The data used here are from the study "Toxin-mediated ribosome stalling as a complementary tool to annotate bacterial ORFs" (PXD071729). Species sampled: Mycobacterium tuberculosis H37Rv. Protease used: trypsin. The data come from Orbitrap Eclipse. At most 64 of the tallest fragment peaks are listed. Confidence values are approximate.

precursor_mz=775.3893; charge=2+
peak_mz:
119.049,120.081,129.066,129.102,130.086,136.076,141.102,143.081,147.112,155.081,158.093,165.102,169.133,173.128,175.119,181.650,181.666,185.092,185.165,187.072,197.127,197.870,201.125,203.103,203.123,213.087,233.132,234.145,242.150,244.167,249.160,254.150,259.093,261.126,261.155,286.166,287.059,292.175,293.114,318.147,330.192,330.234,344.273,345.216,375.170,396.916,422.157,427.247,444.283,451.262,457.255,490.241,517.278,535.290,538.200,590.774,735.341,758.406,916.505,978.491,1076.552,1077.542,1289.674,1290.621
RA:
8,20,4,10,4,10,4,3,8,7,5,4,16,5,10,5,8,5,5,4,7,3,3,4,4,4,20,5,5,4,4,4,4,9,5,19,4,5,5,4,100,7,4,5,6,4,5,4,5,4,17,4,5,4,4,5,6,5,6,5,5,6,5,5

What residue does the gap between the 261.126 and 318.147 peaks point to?
The residue mass of glycine (G) is 57.021, which matches the gap of 57.021.

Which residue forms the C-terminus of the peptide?
The residue is lysine (K).

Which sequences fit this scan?
#1 M[Oxidation]LGGVC[Carbamidomethyl]VNTGTIPSK, probability 0.99

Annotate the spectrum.
147.112 = y1 | 234.145 = y2 | 444.283 = y4 | 916.505 = y9 | 1076.552 = y10 | 261.126 = b2 | 318.147 = b3 | 375.170 = b4 | 129.102 = y1-H2O | 130.086 = y1-NH3 | 197.127 = b2-CH4SO | 254.150 = b3-CH4SO | 233.132 = a2

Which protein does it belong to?
Probable soluble pyridine nucleotide transhydrogenase (sthA, P9WHH5), residues 37 to 51.

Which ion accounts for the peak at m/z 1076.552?
You are looking at y10 at m/z 1076.552, which corresponds to the last 10 residues (CVNTGTIPSK), charge 1+.

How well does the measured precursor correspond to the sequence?
theoretical_mz=775.3893; error=0.0 ppm.

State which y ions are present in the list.
y1, y2, y4, y9 and y10.